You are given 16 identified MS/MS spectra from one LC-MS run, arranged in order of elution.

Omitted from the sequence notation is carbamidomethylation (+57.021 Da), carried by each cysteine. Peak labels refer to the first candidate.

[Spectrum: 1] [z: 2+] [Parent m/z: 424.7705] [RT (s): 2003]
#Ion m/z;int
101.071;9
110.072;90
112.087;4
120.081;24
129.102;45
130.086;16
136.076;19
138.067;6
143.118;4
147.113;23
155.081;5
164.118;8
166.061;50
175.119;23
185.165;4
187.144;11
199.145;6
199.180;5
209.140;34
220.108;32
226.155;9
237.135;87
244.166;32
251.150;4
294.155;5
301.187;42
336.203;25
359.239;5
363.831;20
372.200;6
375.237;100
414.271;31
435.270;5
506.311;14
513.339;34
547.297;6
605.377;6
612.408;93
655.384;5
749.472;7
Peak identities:
375.237,y7 2+
612.408,y6
110.072,immonium H
237.135,b2
129.102,y1-H2O
301.187,y3
209.140,a2
513.339,y5
244.166,y2
414.271,y4
336.203,b3
147.113,y1
130.086,y1-NH3
226.155,y2-H2O
749.472,y7
199.145,internal VV
605.377,b6
155.081,internal GP
435.270,b4
Possible sequences:
1. VHVVIGPK, probability 0.99

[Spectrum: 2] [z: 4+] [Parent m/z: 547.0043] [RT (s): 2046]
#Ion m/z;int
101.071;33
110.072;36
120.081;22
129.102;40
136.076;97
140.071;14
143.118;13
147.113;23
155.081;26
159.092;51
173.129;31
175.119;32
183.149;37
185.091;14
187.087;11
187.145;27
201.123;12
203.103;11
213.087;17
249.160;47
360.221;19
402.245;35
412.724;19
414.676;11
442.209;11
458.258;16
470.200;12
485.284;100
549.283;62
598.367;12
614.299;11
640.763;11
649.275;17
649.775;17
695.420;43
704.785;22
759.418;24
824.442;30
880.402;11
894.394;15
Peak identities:
485.284,y4-CH4SO
549.283,y4
159.092,immonium W
695.420,y6-CH4SO
110.072,immonium H
402.245,y3
101.071,immonium Q
175.119,y1
759.418,y6
704.785,b13-H2O 2+
213.087,b2-H2O
470.200,b4-H2O
598.367,y5-CH4SO
203.103,a2
640.763,b12-H2O 2+
Possible sequences:
1. ETAWGASHHSM(+15.99)SQPIM(+15.99)VQR, probability 0.90

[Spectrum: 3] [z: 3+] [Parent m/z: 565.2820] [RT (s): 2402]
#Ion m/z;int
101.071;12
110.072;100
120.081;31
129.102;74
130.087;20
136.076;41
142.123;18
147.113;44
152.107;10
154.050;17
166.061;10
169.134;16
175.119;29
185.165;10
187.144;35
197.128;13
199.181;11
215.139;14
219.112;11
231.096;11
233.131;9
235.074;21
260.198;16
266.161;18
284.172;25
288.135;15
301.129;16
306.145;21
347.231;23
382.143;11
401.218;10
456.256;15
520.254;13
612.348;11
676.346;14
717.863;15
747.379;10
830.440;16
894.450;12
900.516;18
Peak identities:
110.072,immonium H
129.102,y1-H2O
147.113,y1
136.076,immonium Y
187.144,a2
284.172,y2
130.087,y1-NH3
266.161,y2-H2O
456.256,y7 2+
215.139,b2
197.128,b2-H2O
Possible sequences:
1. LTEYM(+15.99)EHTYLIHK, probability 0.90

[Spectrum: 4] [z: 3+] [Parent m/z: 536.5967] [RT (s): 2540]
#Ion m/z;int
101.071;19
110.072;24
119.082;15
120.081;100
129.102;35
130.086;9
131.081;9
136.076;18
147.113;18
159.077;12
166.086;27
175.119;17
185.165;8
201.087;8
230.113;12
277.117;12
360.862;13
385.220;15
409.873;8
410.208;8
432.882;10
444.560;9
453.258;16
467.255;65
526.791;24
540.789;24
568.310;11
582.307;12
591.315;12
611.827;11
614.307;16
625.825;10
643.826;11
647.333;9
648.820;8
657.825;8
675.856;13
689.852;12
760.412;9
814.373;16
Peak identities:
120.081,immonium F
467.255,b8 2+
166.086,y1
110.072,immonium H
540.789,b9 2+
101.071,immonium Q
614.307,b10 2+
385.220,b3
159.077,internal SA
277.117,y2-NH3
131.081,internal SA-CO
648.820,b11-H2O 2+
657.825,b11 2+
Possible sequences:
1. RLDSARPHFM(+15.99)SQF, probability 0.99

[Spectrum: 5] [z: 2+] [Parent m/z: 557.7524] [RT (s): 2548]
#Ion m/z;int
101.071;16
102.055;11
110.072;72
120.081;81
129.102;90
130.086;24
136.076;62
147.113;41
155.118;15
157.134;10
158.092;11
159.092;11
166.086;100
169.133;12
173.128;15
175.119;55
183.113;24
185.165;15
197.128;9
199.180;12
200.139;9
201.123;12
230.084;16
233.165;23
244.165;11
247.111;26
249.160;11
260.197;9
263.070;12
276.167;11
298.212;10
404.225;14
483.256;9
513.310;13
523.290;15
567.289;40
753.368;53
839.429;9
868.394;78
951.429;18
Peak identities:
868.394,y6
136.076,immonium Y
175.119,y1
753.368,y5
567.289,y4
247.111,b2
183.113,b2-CH4SO
951.429,y7-CH4SO
101.071,immonium Q
404.225,y3
159.092,immonium W
158.092,y1-NH3
276.167,y2
Possible sequences:
1. VM(+15.99)DWYQTR, probability 0.99

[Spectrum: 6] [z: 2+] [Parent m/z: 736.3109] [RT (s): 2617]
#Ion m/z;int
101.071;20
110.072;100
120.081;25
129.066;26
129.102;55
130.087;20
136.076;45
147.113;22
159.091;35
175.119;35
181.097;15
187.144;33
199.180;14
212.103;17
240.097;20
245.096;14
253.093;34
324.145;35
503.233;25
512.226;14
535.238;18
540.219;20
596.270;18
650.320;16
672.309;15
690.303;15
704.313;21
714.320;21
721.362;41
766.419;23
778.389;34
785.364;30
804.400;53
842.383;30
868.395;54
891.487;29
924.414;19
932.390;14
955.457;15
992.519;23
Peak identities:
110.072,immonium H
868.395,y8-CH4SO
721.362,y7-CH4SO
175.119,y1
159.091,immonium W
785.364,y7
120.081,immonium F
503.233,y9-CH4SO 2+
704.313,parent-CH4SO 2+
714.320,y6
540.219,b4
535.238,y9 2+
932.390,y8
512.226,a4
Possible sequences:
1. TDWHM(+15.99)AFTGM(+15.99)SR, probability 0.90

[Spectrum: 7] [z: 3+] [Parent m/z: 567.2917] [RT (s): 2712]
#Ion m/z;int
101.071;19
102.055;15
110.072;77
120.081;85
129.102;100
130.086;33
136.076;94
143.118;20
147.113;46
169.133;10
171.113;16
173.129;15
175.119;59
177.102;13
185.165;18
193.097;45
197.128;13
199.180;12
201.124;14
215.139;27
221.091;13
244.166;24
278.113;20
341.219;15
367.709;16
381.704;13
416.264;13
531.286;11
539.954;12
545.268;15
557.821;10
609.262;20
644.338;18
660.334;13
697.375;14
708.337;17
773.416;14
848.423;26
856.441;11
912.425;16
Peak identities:
120.081,immonium F
110.072,immonium H
175.119,y1
215.139,a2
101.071,immonium Q
102.055,a1
773.416,y6
660.334,y5
416.264,y3
381.704,b6-H2O 2+
531.286,y4
Possible sequences:
1. ELFRPHM(+15.99)IEDIQR, probability 0.90

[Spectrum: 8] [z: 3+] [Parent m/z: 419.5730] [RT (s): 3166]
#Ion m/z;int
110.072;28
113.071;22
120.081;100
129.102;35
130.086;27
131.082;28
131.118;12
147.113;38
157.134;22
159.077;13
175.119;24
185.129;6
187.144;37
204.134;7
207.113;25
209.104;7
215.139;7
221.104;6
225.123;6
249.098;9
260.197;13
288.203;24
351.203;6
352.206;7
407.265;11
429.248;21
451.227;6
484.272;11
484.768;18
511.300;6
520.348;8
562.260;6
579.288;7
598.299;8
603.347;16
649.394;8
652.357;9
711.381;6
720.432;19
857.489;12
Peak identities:
120.081,immonium F
147.113,y1
187.144,internal TL-CO
129.102,y1-H2O
131.082,a2
110.072,immonium H
130.086,y1-NH3
429.248,y7 2+
720.432,y6
484.768,y8-NH3 2+
260.197,y2
159.077,b2
857.489,y7
407.265,y3
484.272,y8-H2O 2+
520.348,y4
649.394,y5
215.139,internal TL
352.206,y6-NH3 2+
204.134,y3 2+
209.104,internal HA
451.227,internal HAEI
Possible sequences:
1. GTLQHAEIFLK, probability 0.99

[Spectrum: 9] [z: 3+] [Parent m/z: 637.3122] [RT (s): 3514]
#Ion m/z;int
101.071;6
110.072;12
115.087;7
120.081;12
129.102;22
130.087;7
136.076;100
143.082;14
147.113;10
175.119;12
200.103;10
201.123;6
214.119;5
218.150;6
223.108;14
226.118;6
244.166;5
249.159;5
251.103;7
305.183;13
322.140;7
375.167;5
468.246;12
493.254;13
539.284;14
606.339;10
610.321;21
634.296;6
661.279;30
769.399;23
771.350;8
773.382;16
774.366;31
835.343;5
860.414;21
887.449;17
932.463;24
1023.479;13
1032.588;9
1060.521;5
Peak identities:
136.076,immonium Y
774.366,b7
661.279,b6
129.102,y1-H2O
860.414,y8
610.321,y6
887.449,b8
773.382,y7
223.108,internal YS-CO
539.284,y5
143.082,internal AA
1023.479,y9
305.183,y3
468.246,y4
147.113,y1
251.103,internal YS
130.087,y1-NH3
115.087,internal AA-CO
322.140,b6-H2O 2+
101.071,immonium Q
226.118,b2-H2O
218.150,y2
201.123,y2-NH3
Possible sequences:
1. KDSSQDLLYSYAAYSAK, probability 0.99

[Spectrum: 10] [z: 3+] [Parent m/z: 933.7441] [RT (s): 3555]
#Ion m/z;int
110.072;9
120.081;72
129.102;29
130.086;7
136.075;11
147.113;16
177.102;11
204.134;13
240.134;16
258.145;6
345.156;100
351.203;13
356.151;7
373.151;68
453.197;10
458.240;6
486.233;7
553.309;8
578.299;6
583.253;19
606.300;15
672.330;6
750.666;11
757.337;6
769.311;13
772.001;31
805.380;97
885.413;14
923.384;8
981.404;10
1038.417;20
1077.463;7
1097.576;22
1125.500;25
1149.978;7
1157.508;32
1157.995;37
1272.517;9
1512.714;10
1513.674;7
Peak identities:
345.156,a4
120.081,immonium F
373.151,b4
1157.508,y22 2+
129.102,y1-H2O
1125.500,y22-CH4SO 2+
1038.417,y9
583.253,y4
147.113,y1
769.311,y6
981.404,y8
1272.517,y11
110.072,immonium H
923.384,y16 2+
130.086,y1-NH3
486.233,b5
258.145,y2-H2O
458.240,a5
Possible sequences:
1. (-17.03)-QGGFLPGGGSLHSTM(+15.99)TPHGPDADCFEK, probability 0.90

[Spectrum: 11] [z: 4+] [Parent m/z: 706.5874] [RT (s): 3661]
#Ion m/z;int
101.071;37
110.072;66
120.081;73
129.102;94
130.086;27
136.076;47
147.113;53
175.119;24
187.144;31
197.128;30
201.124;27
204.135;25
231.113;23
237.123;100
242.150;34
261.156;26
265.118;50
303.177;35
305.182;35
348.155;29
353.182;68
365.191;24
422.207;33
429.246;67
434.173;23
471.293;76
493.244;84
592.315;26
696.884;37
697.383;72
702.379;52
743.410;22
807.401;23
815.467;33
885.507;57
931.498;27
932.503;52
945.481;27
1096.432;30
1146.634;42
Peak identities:
129.102,y1-H2O
493.244,y5
120.081,immonium F
429.246,y5-CH4SO
110.072,immonium H
147.113,y1
101.071,a1
422.207,y4
1096.432,b9-NH3
348.155,y3-NH3
130.086,y1-NH3
592.315,y6
365.191,y3
434.173,b7-H2O 2+
807.401,y8
743.410,y8-CH4SO
Possible sequences:
1. QFDQDHNLDLAEKDFTVNTVAGAM(+15.99)K, probability 0.90

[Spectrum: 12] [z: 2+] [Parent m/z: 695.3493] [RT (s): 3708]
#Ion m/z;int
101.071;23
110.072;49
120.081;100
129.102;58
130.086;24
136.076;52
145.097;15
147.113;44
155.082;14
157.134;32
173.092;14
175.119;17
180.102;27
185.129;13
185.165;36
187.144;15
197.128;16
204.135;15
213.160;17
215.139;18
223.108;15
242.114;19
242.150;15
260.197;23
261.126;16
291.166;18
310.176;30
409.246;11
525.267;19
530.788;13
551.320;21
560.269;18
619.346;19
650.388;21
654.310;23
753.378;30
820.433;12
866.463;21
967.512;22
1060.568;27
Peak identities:
120.081,immonium F
129.102,y1-H2O
136.076,immonium Y
147.113,y1
185.165,internal LV-CO
753.378,y7
130.086,y1-NH3
654.310,y6
967.512,y9
866.463,y8
242.114,b3-H2O
525.267,y5
291.166,y3
215.139,internal TL
213.160,internal LV
197.128,internal TL-H2O
204.135,y2
145.097,a2
187.144,internal TL-CO
155.082,b2-H2O
173.092,b2
Possible sequences:
1. ATSYTLVESFSGK, probability 0.99

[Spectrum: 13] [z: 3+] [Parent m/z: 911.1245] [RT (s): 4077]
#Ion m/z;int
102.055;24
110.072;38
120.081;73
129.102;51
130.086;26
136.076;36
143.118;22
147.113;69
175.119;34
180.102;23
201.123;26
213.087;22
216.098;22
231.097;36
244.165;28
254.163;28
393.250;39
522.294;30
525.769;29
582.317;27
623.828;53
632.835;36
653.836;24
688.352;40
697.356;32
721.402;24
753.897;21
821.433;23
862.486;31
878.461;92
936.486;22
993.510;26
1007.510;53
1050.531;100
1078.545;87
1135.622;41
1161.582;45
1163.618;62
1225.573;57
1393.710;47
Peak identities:
1050.531,b11
878.461,y8
1078.545,y10
120.081,immonium F
147.113,y1
1163.618,b12
1225.573,y11
623.828,b13-H2O 2+
1007.510,y9
129.102,y1-H2O
1393.710,b14
1161.582,y11-CH4SO
1135.622,a12
688.352,b14-H2O 2+
393.250,y3
231.097,internal TE
632.835,b13 2+
697.356,b14 2+
522.294,y4
525.769,b11 2+
254.163,b2
582.317,b12 2+
993.510,b10
130.086,y1-NH3
721.402,b7
102.055,immonium E
821.433,y7
936.486,b9
213.087,internal TE-H2O
216.098,internal NT
753.897,b15 2+
Possible sequences:
1. RPPPSSVNTGGITEIM(+15.99)AEGGELEFVK, probability 0.99

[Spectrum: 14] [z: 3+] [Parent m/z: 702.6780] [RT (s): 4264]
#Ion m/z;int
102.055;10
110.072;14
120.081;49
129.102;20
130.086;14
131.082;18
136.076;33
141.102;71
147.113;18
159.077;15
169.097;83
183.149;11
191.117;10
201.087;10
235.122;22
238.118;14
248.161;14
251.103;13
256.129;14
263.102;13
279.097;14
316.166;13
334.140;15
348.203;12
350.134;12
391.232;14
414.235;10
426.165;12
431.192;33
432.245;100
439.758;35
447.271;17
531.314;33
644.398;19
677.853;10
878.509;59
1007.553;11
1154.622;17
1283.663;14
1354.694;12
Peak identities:
432.245,y4
169.097,internal PA
141.102,internal PA-CO
878.509,y8
120.081,immonium F
439.758,y8 2+
431.192,internal PAFD
136.076,immonium Y
531.314,y5
129.102,y1-H2O
644.398,y6
131.082,a2
147.113,y1
1154.622,y10
447.271,internal PHIV
334.140,internal AFD
159.077,b2
1283.663,y11
130.086,y1-NH3
238.118,b3-H2O
391.232,y7 2+
279.097,internal DY
256.129,b3
248.161,y2
110.072,immonium H
251.103,internal DY-CO
263.102,internal FD
316.166,internal PAF
350.134,internal DYA
348.203,internal PHI
1354.694,y12
426.165,internal FDY
1007.553,y9
677.853,y12 2+
201.087,internal AE
414.235,y4-H2O
102.055,immonium E
Possible sequences:
1. ASPAFDYAEFEPHIVPSTK, probability 0.99

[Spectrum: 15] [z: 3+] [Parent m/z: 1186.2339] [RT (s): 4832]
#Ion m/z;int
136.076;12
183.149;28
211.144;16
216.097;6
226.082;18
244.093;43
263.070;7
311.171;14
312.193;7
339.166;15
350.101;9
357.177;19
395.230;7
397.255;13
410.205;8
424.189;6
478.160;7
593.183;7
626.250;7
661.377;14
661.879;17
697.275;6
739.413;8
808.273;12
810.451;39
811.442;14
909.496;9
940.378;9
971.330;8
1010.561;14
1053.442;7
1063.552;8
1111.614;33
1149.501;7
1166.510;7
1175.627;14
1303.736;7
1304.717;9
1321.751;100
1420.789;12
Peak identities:
1321.751,y12
244.093,b2
810.451,y7
1111.614,y10
183.149,internal PI-CO
357.177,b3
226.082,b2-H2O
661.879,y12 2+ M+1
211.144,internal PI
339.166,b3-H2O
1010.561,y9
661.377,y12 2+
397.255,y3
136.076,immonium Y
350.101,internal SDM(+15.99)
940.378,b8
1304.717,y12-NH3
739.413,y6
410.205,b4-H2O
1303.736,y12-H2O
478.160,internal SQM(+15.99)D
263.070,internal DM(+15.99)
1053.442,b9
1149.501,b10-NH3
312.193,internal PIT
216.097,a2
424.189,internal M(+15.99)YL
Possible sequences:
1. ENLASDM(+15.99)YLISQM(+15.99)DSDQYVPITTVANLDHIK, probability 0.90

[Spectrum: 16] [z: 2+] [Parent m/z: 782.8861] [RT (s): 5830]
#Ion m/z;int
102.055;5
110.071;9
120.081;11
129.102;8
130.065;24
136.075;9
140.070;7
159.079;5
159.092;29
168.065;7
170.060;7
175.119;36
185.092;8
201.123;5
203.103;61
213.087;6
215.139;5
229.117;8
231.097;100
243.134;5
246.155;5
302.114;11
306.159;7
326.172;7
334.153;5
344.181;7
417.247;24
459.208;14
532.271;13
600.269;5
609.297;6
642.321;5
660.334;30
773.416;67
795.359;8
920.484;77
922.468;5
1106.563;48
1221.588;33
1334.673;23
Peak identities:
231.097,b2
920.484,y7
773.416,y6
203.103,a2
1106.563,y8
175.119,y1
1221.588,y9
660.334,y5
159.092,immonium W
417.247,y3
1334.673,y10
459.208,b4
532.271,y4
120.081,immonium F
302.114,internal DW
229.117,internal LD
344.181,b3
326.172,b3-H2O
306.159,internal WF-CO
213.087,b2-H2O
102.055,immonium E
334.153,internal WF
201.123,internal LD-CO
642.321,y5-H2O
243.134,internal EL
215.139,internal EL-CO
Possible sequences:
1. TELDWFLQDLER, probability 0.99

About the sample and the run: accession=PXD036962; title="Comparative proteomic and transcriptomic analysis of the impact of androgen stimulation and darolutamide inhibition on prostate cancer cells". Sample source (organism): Homo sapiens. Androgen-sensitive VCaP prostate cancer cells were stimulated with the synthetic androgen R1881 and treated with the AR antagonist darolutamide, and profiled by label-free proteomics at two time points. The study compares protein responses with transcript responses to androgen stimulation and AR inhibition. Experimental condition: strain: VCaP; material: prostate cancer cell line. The protein sample was treated with trypsin for digestion. The instrument was Q Exactive Plus, and the fragmentation method was HCD.